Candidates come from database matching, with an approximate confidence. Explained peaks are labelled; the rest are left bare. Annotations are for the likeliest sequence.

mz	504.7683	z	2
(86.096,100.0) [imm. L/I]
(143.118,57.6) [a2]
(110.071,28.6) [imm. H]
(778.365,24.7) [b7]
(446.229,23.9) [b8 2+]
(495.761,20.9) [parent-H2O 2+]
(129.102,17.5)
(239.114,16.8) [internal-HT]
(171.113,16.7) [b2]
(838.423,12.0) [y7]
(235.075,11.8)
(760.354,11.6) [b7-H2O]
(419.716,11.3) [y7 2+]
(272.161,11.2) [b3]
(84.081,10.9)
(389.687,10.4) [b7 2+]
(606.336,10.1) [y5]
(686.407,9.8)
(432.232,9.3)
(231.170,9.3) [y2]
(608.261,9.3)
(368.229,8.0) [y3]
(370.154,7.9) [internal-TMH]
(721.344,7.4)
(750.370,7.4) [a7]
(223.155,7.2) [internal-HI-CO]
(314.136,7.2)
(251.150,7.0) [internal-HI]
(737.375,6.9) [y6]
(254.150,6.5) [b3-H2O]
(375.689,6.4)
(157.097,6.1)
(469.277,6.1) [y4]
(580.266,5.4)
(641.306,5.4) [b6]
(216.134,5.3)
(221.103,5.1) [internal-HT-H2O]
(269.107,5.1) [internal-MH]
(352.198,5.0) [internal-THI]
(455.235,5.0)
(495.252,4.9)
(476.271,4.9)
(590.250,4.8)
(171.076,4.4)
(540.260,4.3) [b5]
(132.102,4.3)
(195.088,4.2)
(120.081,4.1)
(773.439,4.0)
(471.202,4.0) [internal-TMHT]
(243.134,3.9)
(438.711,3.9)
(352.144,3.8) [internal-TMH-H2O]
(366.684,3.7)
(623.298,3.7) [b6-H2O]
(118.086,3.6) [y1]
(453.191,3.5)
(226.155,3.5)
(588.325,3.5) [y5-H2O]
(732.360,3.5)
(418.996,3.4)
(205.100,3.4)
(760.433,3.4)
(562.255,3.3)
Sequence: GLTMHTHIV
Match probability: 99%
Modified residues: none
Monoisotopic mass: 1007.5222 Da
Mass error: -0.2 ppm
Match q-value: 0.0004
From protein: Protein transport protein Sec31A (SEC31A, O94979)
Residues: 1185-1193
Species: Homo sapiens
Order not fixed by the main ion series: G1-L2

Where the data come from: Sample source (organism): Homo sapiens. The samples were not digested with a protease. Acquisition: HCD on Orbitrap Fusion.